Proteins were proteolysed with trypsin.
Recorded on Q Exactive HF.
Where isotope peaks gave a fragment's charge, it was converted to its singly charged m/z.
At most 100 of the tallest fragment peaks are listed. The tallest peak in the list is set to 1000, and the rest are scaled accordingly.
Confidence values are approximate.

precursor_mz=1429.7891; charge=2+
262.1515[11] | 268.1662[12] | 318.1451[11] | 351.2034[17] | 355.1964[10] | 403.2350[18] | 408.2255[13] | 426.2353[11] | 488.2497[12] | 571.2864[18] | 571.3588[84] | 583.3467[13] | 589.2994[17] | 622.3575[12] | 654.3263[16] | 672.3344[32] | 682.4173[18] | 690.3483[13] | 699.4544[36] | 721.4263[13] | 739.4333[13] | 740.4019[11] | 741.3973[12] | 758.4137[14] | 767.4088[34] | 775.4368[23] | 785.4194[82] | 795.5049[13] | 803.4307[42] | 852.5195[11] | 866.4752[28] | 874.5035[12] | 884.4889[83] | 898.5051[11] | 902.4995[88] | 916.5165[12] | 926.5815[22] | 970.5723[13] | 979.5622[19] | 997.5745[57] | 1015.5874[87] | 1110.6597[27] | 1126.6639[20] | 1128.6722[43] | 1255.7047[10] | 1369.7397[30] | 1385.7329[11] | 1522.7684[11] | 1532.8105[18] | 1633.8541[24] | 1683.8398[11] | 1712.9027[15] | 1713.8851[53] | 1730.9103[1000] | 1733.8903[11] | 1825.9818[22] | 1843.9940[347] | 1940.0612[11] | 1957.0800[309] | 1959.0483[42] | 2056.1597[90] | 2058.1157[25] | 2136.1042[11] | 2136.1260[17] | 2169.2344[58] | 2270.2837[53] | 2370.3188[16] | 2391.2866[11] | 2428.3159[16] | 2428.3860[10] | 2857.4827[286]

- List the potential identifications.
  * YGPLGTTLVIIPTYNEAENIKPIVSR (near certain, 99%)

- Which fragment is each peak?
  1730.9103 is y15 | 1843.9940 is y16 | 1957.0800 is y17 | 2056.1597 is y18 | 902.4995 is b9 | 1015.5874 is b10 | 571.3588 is y5 | 884.4889 is b9-H2O | 785.4194 is b8-H2O | 2169.2344 is y19 | 997.5745 is b10-H2O | 2270.2837 is y20 | 1713.8851 is y15-NH3 | 1128.6722 is b11 | 803.4307 is b8 | 699.4544 is y6 | 672.3344 is b7-H2O | 1369.7397 is y12 | 1110.6597 is b11-H2O | 1633.8541 is y14 | 775.4368 is a8 | 926.5815 is y8 | 1825.9818 is y16-H2O | 1126.6639 is y10 | 571.2864 is b6-H2O | 1532.8105 is y13 | 589.2994 is b6 | 1712.9027 is y15-H2O | 690.3483 is b7 | 583.3467 is int(PLGTTL) | 795.5049 is y7-NH3 | 488.2497 is b5 | 874.5035 is a9 | 268.1662 is int(GPL) | 262.1515 is y2 | 318.1451 is b3 | 1940.0612 is y17-NH3 | 1255.7047 is y11

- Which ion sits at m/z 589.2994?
  That peak, m/z 589.2994, is b6: the first 6 residues (YGPLGT), charge 1+.

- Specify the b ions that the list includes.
  b3, b5, b6, b7, b8, b9, b10 and b11.

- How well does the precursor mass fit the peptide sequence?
  Against the calculated m/z of 1429.7867, the error is +1.6 ppm.